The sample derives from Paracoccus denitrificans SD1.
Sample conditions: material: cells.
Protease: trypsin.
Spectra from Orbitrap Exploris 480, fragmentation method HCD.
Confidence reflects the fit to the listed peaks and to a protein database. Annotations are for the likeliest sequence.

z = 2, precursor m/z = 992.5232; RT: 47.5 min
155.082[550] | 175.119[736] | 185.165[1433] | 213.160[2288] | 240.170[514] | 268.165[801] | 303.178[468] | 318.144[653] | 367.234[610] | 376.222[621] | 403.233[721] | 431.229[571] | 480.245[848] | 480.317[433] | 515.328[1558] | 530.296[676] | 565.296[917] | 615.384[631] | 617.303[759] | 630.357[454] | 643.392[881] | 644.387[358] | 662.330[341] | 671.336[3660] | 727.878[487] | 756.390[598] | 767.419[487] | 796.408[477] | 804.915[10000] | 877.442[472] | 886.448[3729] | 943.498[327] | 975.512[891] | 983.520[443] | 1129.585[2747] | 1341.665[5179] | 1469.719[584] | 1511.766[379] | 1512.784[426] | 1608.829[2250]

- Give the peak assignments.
  m/z 175.12: y1 +R
m/z 303.18: y2 +Q
m/z 515.33: y4 +LV
m/z 630.36: y5 +D
m/z 767.42: y6 +H
m/z 1129.59: y9 +HPQ
m/z 565.30: y9(2+)
m/z 1341.67: y11 +PD
m/z 671.34: y11(2+)
m/z 727.88: y12(2+) +L
m/z 1511.77: y13 +G
m/z 756.39: y13(2+)
m/z 1608.83: y14 +P
m/z 804.92: y14(2+)
m/z 886.45: y15(2+) +Y
m/z 213.16: b2 +VI
m/z 376.22: b3 +Y
m/z 530.30: b5 +PG
m/z 1469.72: b13
m/z 662.33: y11-H2O(2+)
m/z 796.41: y14-NH3(2+)
m/z 877.44: y15-H2O(2+)
m/z 185.17: a2
m/z 983.52: parent-H2O(2+)
m/z 155.08: int. PG
m/z 268.17: int. PGL
m/z 318.14: int. YPG
m/z 431.23: int. IYPG
m/z 480.25: int. PGLPD
m/z 617.30: int. PGLPDH

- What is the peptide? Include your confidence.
  VIYPGLPDHPQHDLVQR (0.99)

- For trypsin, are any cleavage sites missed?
  Count: 0.

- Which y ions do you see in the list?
  y1, y2, y4, y5, y6, y9, y11, y12, y13, y14 and y15.